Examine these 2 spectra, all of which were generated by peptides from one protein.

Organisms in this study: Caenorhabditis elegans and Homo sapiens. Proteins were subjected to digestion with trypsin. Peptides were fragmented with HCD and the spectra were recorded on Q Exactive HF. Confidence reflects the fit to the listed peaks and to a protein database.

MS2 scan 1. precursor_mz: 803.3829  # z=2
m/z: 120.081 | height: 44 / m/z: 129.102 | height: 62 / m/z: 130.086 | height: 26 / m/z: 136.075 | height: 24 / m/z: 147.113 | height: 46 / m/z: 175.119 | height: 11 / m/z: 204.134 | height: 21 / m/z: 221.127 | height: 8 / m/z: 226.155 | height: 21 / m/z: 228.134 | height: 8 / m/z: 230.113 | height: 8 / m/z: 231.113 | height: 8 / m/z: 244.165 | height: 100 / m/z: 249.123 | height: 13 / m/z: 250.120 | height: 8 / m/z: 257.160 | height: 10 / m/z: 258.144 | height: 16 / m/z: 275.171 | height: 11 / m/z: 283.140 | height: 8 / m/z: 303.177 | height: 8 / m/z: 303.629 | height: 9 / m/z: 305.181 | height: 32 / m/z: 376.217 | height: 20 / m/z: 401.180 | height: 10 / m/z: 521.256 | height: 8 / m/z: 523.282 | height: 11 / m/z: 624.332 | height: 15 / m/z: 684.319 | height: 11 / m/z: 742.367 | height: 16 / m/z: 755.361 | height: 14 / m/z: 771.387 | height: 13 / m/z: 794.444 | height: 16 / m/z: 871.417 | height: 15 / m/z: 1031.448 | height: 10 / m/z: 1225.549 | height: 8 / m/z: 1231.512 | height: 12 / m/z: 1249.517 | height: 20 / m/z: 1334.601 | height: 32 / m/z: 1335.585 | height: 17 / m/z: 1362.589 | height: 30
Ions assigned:
147.11 → y1
244.17 → y2
401.18 → b3
742.37 → b6
871.42 → b7
1031.45 → b8
1249.52 → b10
1362.59 → b11
129.10 → y1-H2O
130.09 → y1-NH3
226.16 → y2-H2O
1231.51 → b10-H2O
1334.60 → a11
Peptide call: REDVLEEC[+57.0215]MSLPK (confident, 99%)

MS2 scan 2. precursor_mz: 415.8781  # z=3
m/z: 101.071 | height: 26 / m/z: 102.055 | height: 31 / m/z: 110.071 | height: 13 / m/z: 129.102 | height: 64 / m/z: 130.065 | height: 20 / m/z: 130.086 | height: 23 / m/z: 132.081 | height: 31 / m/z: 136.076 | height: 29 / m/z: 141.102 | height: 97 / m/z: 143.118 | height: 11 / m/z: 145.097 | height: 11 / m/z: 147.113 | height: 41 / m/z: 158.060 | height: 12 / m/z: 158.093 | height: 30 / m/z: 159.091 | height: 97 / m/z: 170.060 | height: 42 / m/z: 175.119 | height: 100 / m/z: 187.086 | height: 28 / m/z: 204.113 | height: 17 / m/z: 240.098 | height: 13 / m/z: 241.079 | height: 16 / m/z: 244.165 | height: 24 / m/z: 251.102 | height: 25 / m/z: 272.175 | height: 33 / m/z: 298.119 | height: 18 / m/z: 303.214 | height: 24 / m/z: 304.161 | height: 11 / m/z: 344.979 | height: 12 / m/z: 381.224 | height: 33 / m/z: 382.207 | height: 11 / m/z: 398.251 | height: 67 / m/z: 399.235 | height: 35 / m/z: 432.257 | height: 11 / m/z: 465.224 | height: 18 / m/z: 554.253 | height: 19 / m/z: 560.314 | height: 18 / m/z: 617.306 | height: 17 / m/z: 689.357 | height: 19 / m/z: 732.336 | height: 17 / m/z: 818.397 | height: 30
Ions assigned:
147.11 → y1
303.21 → y2
432.26 → y3
560.31 → y4
689.36 → y5
818.40 → y6
129.10 → y1-H2O
130.09 → y1-NH3
465.22 → y7-NH3²⁺
272.18 → a2
101.07 → imm(Q)
102.06 → imm(E)
159.09 → imm(W)
Peptide call: LWQEEQERK (confident, 98%)

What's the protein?
mRNA export factor GLE1 (GLE1, Q53GS7, Homo sapiens).

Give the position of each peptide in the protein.
REDVLEECMSLPK (32-44), LWQEEQERK (149-157).

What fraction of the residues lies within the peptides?
3% of the sequence (22 out of 698 residues).